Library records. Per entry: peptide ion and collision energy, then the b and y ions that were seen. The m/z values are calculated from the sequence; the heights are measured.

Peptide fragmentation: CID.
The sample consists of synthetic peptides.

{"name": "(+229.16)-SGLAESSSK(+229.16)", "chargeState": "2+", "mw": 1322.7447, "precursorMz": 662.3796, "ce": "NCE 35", "mz": [637.372,837.452,687.387,558.345,487.308,766.414,1007.557,376.276,463.308,550.340,374.224,774.419,861.452,317.202,948.484,950.536,504.282], "intensity": [999,849,799,639,599,529,410,310,280,270,240,230,180,160,160,140,40], "ion": ["y4","y6","b5","b4","b3","y5","y8","y1","y2","y3","b2","b6","b7","b1","b8","y7","y8^2+"]}

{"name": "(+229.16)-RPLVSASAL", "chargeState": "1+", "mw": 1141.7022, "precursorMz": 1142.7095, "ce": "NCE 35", "mz": [1011.615,386.271,940.578,757.445,853.546,695.477,782.509,596.408,483.324,448.240,547.309], "intensity": [999,639,390,350,210,190,190,120,40,20,20], "ion": ["b8","b1","b7","y8","b6","b4","b5","b3","b2","y5","y6"]}

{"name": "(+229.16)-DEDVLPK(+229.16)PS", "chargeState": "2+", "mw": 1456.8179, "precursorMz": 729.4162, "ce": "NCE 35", "mz": [628.369,589.267,657.413,676.895,801.419,869.566,688.335,770.497,345.197,474.240,1113.635,984.593,329.210,560.361,557.321,898.472,1255.730], "intensity": [999,380,380,360,340,170,130,90,80,50,50,40,30,20,10,10,10], "ion": ["b7^2+","b3","y4","b8^2+","b5","y6","b4","y5","b1","b2","y8","y7","y4^2+","y3","y8^2+","b6","b7"]}

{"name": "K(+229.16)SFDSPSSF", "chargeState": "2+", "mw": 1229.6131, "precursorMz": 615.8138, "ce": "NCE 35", "mz": [794.425,437.203,524.235,533.274,707.393,978.509,592.366,446.242,489.758,253.118,445.297,786.330,397.716,639.262,873.362,340.150,1065.541], "intensity": [999,819,669,599,190,120,110,100,100,70,60,30,20,20,20,10,10], "ion": ["b5","y4","y5","b8^2+","b4","b7","b3","b6^2+","b7^2+","y2","b2","y7","b5^2+","y6","y8","y3","b8"]}

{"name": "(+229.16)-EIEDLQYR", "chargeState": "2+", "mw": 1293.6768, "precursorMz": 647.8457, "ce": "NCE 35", "mz": [579.325,716.366,957.509,601.339,359.213,694.352,936.479,829.450,472.297,823.394,1120.572,338.182,466.241], "intensity": [999,999,180,150,130,110,110,90,70,60,60,20,20], "ion": ["y4","b4","b6","b3","b1","y5","y7","b5","b2","y6","b7","y2","y3"]}

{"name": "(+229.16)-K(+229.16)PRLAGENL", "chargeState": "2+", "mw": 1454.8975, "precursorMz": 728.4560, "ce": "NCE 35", "mz": [662.909,605.887,869.484,587.428,512.855,541.366,477.337,1210.767,840.582,616.330,772.431,953.666], "intensity": [999,609,589,430,70,70,30,30,20,10,10,10], "ion": ["b8^2+","b7^2+","y8","b1","b5^2+","b6^2+","b4^2+","b7","b3","y6","y7","b4"]}

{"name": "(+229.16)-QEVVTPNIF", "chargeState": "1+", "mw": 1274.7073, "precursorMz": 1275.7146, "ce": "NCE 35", "mz": [786.456,685.408,1110.636,586.340,487.271,997.552,358.229,490.266], "intensity": [999,569,559,400,300,200,20,10], "ion": ["b5","b4","b8","b3","b2","b7","b1","y4"]}

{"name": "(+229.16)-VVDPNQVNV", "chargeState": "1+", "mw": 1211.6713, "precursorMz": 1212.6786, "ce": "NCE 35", "mz": [543.334,981.557,882.488,1095.600,670.352,428.307,754.430,884.447,785.379,640.387], "intensity": [999,539,330,320,150,70,70,30,20,10], "ion": ["b3","b7","b6","b8","y6","b2","b5","y8","y7","b4"]}

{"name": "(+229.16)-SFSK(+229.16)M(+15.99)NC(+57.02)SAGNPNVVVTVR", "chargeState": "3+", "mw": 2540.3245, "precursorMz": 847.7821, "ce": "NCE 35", "mz": [817.393,829.905,883.536,1054.600,1125.637,708.854,744.373,984.987,1034.521], "intensity": [999,799,599,400,400,200,200,200,200], "ion": ["y15^2+","b11^2+","y8","y10","y11","b8^2+","b9^2+","b14^2+","b15^2+"]}

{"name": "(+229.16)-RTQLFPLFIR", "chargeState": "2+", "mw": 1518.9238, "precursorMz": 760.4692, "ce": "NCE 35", "mz": [616.871,1134.667,1345.819,728.462,673.413,543.337,875.530,645.408,1232.735,1085.667,386.271,487.319,1033.619,792.477,905.561,438.269,615.378,435.271,288.203,548.355], "intensity": [999,599,569,519,509,400,300,270,230,190,180,180,150,120,90,60,60,30,20,10], "ion": ["b8^2+","y9","b9","b4","b9^2+","b7^2+","b5","y5","b8","b7","b1","b2","y8","y6","y7","b5^2+","b3","y3","y2","y4"]}